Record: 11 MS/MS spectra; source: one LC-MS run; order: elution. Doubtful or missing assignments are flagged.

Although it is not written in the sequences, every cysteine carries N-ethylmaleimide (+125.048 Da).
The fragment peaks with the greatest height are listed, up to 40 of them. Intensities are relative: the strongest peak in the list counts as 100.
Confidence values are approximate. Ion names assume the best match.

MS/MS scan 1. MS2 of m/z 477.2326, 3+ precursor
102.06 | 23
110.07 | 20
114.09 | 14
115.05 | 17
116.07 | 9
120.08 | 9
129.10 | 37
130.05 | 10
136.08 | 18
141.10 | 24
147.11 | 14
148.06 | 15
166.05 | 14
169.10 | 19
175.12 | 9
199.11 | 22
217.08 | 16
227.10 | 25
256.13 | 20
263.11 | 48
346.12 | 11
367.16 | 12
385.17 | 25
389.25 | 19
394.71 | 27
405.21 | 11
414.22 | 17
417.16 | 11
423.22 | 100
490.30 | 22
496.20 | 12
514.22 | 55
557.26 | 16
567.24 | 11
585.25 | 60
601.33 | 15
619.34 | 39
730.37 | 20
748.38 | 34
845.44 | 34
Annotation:
y1: 147.11
y2: 389.25
y3: 490.30
y4: 619.34
y5: 748.38
y6: 845.44
y6++: 423.22
b2: 169.10
b3: 256.13
b4: 385.17
b5: 514.22
b6: 585.25
y1-H2O: 129.10
y4-H2O: 601.33
y5-H2O: 730.37
y6-H2O++: 414.22
b4-H2O: 367.16
b5-H2O: 496.20
b6-H2O: 567.24
a2: 141.10
a6: 557.26
int. PE-CO: 199.11
int. SE: 217.08
int. PE: 227.10
int. SEE: 346.12
int. ASEE: 417.16
Imm-E: 102.06
Match: PASEEAPEETK[GG]K (0.99)

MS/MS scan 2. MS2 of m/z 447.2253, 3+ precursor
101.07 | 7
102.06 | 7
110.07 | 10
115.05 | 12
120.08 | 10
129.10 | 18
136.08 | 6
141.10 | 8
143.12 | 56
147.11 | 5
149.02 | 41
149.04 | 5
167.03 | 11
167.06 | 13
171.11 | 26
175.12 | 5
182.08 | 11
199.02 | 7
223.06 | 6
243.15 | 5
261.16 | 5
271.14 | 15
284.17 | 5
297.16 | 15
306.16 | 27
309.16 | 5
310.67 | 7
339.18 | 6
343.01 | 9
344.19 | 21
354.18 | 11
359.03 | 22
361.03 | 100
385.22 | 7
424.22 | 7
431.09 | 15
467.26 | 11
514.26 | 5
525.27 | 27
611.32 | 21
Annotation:
y1: 147.11
y2: 284.17
y3: 385.22
y4: 514.26
y5: 611.32
y5++: 306.16
y1-H2O: 129.10
y5-H2O++: 297.16
b2-H2O: 354.18
b3-H2O: 467.26
a1: 102.06
a2: 344.19
Imm-Q: 101.07
Imm-H: 110.07
Match: EK[GG]LQDPETHK with an M+1 precursor (0.85)

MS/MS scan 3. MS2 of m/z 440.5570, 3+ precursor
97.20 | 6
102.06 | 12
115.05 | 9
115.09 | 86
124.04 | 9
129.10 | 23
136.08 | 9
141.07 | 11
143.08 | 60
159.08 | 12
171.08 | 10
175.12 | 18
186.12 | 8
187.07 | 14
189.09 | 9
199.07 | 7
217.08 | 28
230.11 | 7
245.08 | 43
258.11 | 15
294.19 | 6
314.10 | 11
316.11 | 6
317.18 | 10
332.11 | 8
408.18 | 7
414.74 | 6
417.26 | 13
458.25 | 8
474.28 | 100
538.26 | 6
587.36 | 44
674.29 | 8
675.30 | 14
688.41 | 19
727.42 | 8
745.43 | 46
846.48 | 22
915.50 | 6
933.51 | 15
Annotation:
y1: 175.12
y2: 417.26
y3: 474.28
y4: 587.36
y4++: 294.19
y5: 688.41
y6: 745.43
y7: 846.48
y8: 933.51
b2: 143.08
b3: 258.11
y6-H2O: 727.42
y7-H2O++: 414.74
y8-H2O: 915.50
y8-H2O++: 458.25
a2: 115.09
a3: 230.11
int. TG-H2O: 141.07
int. TG: 159.08
int. ST-H2O: 171.08
int. AD: 187.07
int. ST: 189.09
int. ES-H2O: 199.07
int. ES: 217.08
int. DE: 245.08
int. DES-H2O: 314.10
int. ADE: 316.11
int. DES: 332.11
Imm-E: 102.06
Match: AADESTGTIGK[GG]R (0.99)

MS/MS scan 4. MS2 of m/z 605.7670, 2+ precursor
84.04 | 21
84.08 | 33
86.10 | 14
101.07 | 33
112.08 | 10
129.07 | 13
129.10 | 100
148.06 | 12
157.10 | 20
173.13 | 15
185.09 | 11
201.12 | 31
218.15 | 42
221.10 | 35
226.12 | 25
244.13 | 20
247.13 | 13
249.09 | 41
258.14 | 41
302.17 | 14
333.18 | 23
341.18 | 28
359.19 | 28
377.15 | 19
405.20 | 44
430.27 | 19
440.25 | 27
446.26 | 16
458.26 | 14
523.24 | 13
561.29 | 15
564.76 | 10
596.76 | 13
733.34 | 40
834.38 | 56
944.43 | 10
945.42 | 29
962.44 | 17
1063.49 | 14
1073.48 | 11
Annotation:
y2: 218.15
y3: 333.18
y4: 446.26
y5: 561.29
y7: 733.34
y8: 834.38
y9: 962.44
y10: 1063.49
b2: 249.09
b3: 377.15
y2-NH3: 201.12
y9-H2O: 944.43
y9-NH3: 945.42
y10-H2O++: 523.24
b2-CH4SO: 185.09
a2: 221.10
p-H2O++: 596.76
int. DK: 244.13
Imm-Q-NH3: 84.04
Imm-K-NH3: 84.08
Imm-L/I: 86.10
Imm-Q: 101.07
Match: M[Oxidation]TQTGDDLDKA (0.99)

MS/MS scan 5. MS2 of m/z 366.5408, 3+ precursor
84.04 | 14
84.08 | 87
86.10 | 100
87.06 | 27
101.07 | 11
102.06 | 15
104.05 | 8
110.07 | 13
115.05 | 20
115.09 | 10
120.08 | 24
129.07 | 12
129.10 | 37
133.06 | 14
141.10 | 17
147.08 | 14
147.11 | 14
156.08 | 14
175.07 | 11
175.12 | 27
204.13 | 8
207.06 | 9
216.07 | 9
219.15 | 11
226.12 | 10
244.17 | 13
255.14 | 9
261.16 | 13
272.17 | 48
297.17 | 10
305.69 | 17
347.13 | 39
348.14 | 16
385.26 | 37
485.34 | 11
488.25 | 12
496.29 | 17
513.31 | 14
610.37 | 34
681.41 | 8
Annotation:
y1: 175.12
y2: 272.17
y3: 385.26
y4: 513.31
y5: 610.37
y5++: 305.69
y6: 681.41
b2: 175.07
b4: 488.25
y2-NH3: 255.14
y4-NH3: 496.29
y5-NH3++: 297.17
a2: 147.08
int. PQ: 226.12
Imm-Q-NH3: 84.04
Imm-L/I: 86.10
Imm-Q: 101.07
Match: SSK[GG]APQLPR (0.99)

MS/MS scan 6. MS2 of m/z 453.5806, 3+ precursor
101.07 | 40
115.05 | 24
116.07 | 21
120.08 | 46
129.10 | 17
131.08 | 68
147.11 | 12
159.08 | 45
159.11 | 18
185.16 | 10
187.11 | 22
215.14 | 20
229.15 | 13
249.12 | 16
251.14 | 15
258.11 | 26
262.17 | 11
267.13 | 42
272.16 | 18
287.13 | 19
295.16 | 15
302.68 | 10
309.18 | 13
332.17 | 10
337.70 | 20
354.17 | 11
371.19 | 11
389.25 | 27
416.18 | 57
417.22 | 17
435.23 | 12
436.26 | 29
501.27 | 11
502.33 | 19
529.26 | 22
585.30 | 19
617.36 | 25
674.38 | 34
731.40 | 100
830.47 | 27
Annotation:
y1: 147.11
y2: 389.25
y3: 502.33
y4: 617.36
y4++: 309.18
y5: 674.38
y5++: 337.70
y6: 731.40
y7: 830.47
b2: 159.08
b3: 287.13
b4: 416.18
b5: 529.26
y1-H2O: 129.10
a2: 131.08
a5: 501.27
int. GG: 115.05
int. QE: 258.11
int. QEI: 371.19
Imm-Q: 101.07
Match: SAQEIVGGDLK[GG]K (0.98)

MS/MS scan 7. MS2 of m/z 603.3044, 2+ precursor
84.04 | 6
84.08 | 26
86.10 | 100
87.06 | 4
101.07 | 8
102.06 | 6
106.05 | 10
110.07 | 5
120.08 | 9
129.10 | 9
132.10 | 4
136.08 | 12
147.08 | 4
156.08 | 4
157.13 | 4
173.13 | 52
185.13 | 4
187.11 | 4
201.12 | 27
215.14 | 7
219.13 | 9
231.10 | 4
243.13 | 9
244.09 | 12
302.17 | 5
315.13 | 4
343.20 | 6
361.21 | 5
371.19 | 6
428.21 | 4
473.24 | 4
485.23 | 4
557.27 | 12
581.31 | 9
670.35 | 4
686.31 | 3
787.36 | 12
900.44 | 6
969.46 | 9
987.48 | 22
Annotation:
y1: 106.05
y2: 219.13
b2: 201.12
b3: 302.17
b9: 987.48
b9-H2O: 969.46
b9-H2O++: 485.23
a2: 173.13
int. AI-CO: 157.13
int. AI: 185.13
int. LT: 215.14
int. TE: 231.10
int. AGD: 244.09
int. AGDA: 315.13
int. TEK[GG]: 473.24
Imm-E-H2O: 84.04
Imm-L/I: 86.10
Imm-E: 102.06
Match: SLTEK[GG]AGDAIS (0.55)

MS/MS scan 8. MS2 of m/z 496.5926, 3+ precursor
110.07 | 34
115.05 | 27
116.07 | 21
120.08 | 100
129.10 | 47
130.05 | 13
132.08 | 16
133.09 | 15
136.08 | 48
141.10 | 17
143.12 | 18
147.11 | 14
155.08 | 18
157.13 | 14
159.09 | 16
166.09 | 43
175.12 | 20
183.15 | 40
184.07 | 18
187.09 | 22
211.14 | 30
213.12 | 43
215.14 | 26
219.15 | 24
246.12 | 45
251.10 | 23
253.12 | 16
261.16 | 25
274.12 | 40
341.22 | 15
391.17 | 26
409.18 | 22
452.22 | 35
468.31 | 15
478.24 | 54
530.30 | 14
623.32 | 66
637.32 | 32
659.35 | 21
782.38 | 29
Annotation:
y1: 175.12
y4: 530.30
y5: 659.35
b2: 274.12
a2: 246.12
Imm-W: 159.09
Match: SWIAEK[GG]EQQVR (0.75)

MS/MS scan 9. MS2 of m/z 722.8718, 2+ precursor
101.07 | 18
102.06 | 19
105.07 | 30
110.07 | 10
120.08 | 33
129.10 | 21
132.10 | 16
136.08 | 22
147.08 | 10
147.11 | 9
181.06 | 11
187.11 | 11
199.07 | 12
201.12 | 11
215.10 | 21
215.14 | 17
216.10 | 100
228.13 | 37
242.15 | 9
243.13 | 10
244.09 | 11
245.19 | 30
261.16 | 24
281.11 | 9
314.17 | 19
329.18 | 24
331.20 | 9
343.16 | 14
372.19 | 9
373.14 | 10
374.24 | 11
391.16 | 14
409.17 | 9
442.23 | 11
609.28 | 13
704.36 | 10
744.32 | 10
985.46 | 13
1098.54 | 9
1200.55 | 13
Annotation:
y1: 132.10
y2: 245.19
b2: 216.10
b3: 329.18
b9: 1200.55
y8-H2O: 1098.54
b2-NH3: 199.07
int. ENE: 373.14
Imm-Q: 101.07
Imm-E: 102.06
Match: SQLQK[GG]ENEELL (0.55)

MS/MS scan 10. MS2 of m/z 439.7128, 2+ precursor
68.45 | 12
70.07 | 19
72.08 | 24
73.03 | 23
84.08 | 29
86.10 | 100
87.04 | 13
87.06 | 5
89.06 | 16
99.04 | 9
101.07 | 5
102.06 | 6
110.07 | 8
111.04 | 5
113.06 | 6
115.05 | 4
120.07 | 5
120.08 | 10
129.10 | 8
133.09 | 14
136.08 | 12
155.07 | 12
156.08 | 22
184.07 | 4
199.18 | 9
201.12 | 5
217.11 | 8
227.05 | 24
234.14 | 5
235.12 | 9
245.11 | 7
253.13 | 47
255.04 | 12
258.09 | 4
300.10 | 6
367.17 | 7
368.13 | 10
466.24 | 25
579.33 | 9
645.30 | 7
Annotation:
y1: 156.08
y2: 253.13
y3: 367.17
y4: 466.24
y5: 579.33
b2: 300.10
y2-H2O: 235.12
Imm-P: 70.07
Imm-V: 72.08
Imm-L/I: 86.10
Imm-N: 87.06
Imm-H: 110.07
Match: CAIVNPH (0.99)

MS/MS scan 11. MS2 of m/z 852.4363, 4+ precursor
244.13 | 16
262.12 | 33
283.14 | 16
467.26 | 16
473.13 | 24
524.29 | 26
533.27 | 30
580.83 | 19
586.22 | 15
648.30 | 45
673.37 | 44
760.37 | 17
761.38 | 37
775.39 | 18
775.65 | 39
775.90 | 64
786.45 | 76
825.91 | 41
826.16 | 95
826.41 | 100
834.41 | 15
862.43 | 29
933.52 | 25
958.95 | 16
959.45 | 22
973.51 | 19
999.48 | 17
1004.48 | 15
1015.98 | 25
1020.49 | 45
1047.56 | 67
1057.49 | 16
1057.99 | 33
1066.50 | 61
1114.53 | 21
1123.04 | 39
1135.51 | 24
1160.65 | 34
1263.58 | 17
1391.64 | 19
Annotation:
y4: 533.27
y5: 648.30
y6: 761.38
y7: 862.43
y9: 1020.49
y10: 1135.51
y11: 1263.58
y12: 1391.64
y13++: 760.37
y16++: 958.95
y17++: 1015.98
y18++: 1066.50
y19++: 1123.04
b6: 673.37
b7: 786.45
b8: 933.52
b8++: 467.26
b9: 1047.56
b9++: 524.29
b10: 1160.65
b10++: 580.83
y18-H2O++: 1057.49
y18-NH3++: 1057.99
y19-NH3++: 1114.53
b3-NH3: 283.14
int. FN: 262.12
y16++ iso1: 959.45
Match: NGKPYLIFNIITNSYFKQQDGTTLDQTER with an M+2 precursor (0.99)

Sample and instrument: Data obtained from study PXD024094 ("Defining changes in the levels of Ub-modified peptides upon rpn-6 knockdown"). Biological source: Caenorhabditis elegans. Study of how proteasome loss changes ubiquitinated peptides in young adult Caenorhabditis elegans. Day-5 adult worms were fed control vector RNAi or rpn-6 RNAi, and diGly-modified peptides were enriched and quantified label-free. Worms lysed in urea, trypsin digested, diGly (K-ε-GG) antibody enrichment of Ub-peptides, C18 StageTip cleanup, label-free LC-MS/MS on Q Exactive Plus. Conditions of this sample: material: whole worms; genotype: wild type; time: day 5 of adulthood; extract: diGly (K-ε-GG) peptide enrichment; treatment: rpn-6 RNAi. The proteins were cleaved with trypsin. Method used for fragmentation: HCD.